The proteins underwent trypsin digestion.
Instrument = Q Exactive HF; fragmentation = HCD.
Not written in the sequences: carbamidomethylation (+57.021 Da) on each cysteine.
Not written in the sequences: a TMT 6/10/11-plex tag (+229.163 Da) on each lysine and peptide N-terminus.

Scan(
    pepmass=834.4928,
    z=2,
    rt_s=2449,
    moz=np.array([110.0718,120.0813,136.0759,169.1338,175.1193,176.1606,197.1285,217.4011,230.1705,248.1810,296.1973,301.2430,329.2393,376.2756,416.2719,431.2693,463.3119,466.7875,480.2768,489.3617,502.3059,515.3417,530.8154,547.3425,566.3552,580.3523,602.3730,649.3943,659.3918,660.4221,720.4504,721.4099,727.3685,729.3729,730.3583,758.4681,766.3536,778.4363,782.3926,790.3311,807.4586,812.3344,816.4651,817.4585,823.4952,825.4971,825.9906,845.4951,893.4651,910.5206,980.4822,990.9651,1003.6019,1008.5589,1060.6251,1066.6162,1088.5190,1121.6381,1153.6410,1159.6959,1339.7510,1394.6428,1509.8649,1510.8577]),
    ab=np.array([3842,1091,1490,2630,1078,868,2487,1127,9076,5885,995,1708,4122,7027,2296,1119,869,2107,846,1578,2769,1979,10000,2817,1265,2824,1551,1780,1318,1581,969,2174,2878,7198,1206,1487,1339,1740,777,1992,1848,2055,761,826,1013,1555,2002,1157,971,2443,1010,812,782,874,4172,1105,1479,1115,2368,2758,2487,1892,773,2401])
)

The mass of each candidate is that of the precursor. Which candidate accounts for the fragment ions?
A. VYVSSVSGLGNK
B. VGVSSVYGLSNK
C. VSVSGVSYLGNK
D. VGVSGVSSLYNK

C, that is, VSVSGVSYLGNK. Ion types: b and y; matched: 7 for A, 6 for B, 17 for C and 3 for D.

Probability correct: 99%
Labelled peaks: [(376.2756, "y1"), (547.3425, "y3"), (660.4221, "y4"), (823.4952, "y5"), (910.5206, "y6"), (1066.6162, "y8"), (1153.6410, "y9"), (1339.7510, "y11"), (329.2393, "b1"), (416.2719, "b2"), (515.3417, "b3"), (602.3730, "b4"), (659.3918, "b5"), (758.4681, "b6"), (845.4951, "b7"), (1008.5589, "b8"), (1121.6381, "b9"), (301.2430, "a1"), (825.4971, "parent-H2O^2+"), (825.9906, "parent-NH3^2+"), (136.0759, "immonium Y"), (230.1705, "whole tag")]